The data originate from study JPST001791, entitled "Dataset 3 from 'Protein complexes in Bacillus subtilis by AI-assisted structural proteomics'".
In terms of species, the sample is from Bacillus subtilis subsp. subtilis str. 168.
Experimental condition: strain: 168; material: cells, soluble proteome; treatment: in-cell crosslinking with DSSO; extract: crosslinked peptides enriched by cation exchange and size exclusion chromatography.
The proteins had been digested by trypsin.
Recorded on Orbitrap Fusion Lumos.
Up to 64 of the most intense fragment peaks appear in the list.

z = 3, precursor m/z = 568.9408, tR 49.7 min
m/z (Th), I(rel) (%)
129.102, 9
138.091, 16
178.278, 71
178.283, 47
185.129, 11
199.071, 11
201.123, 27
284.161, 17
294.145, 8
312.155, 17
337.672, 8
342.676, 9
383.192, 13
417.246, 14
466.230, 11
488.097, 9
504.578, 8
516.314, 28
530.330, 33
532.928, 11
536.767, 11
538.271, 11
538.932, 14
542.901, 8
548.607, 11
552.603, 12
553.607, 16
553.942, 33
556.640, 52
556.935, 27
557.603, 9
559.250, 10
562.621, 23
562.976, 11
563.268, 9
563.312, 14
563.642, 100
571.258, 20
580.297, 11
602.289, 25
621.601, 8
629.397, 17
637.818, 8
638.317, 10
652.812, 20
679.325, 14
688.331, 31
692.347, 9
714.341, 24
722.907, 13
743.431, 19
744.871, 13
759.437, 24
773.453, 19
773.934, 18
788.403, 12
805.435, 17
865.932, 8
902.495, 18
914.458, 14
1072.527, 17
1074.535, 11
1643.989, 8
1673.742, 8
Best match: ESIATMGTSLTDDHVK (99%)
Formula: C70H117N19O28S | Mass error: -1.8 ppm | Share of listed intensity explained: 20% | Backbone bonds with an ion: 7 of 15 | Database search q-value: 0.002 | Protein: DNA primase (dnaG, P05096)
What each peak is:
m/z 129.102: y1-H2O
m/z 199.071: b2-H2O
m/z 312.155: b3-H2O
m/z 383.192: b4-H2O
m/z 536.767: y10^2+
m/z 563.268: prec-NH3^3+
m/z 602.289: y11^2+
m/z 652.812: y12^2+
m/z 679.325: y13-H2O^2+
m/z 688.331: y13^2+
m/z 714.341: y6
m/z 744.871: y14^2+
m/z 914.458: y8
m/z 1072.527: y10